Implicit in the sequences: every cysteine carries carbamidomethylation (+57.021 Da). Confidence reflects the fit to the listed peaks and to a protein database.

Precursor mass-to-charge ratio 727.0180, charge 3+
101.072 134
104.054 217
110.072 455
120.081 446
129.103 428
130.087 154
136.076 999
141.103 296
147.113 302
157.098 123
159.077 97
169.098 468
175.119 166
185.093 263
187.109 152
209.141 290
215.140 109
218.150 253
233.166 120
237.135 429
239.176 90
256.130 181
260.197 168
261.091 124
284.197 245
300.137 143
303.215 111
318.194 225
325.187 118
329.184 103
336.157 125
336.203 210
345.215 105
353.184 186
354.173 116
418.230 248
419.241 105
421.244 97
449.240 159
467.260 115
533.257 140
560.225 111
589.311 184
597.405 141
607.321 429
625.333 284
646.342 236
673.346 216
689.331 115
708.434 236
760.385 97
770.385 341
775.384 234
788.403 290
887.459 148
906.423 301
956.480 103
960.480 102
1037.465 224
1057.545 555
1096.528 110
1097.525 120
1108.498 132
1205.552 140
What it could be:
1. HVVTTSYVSPAMMELDAEAK 99%
Modifications: none; Theoretical neutral mass: 2178.0337 Da; Error: -0.7 ppm; From protein: Saccharopine dehydrogenase [NADP(+), L-glutamate-forming] (NCU03748, F5HDY3); Position in protein: 95-114; Measured neutral mass: 2178.032 Da
Assignments: 147.113: y1, 218.150: y2, 418.230: y4, 533.257: y5, 646.342: y6, 775.384: y7, 906.423: y8, 1037.465: y9, 1108.498: y10, 1205.552: y11, 237.135: b2, 336.203: b3, 625.333: b6, 887.459: b8, 129.103: y1-H2O, 130.087: y1-NH3, 329.184: y3-H2O, 318.194: b3-H2O, 419.241: b4-H2O, 607.321: b6-H2O, 770.385: b7-H2O, 956.480: b9-H2O, 209.141: a2, 141.103: internal PA-CO, 157.098: internal SP-CO, 169.098: internal PA, 185.093: internal SP, 187.109: internal VS, 256.130: internal SPA, 261.091: internal ME, 300.137: internal PAM, 560.225: internal PAMME, 104.054: M immonium, 110.072: H immonium, 136.076: Y immonium

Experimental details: Derived from Neurospora crassa. Recorded for this sample: strain: FGSC 2489; genotype: wild type; medium: Vogel's salts, pre-grown on 2% sucrose; treatment: cellobiose; dose: 0.5%; time: 2 minute. Protein digestion was performed with trypsin. Tandem mass spectra were obtained on Q Exactive.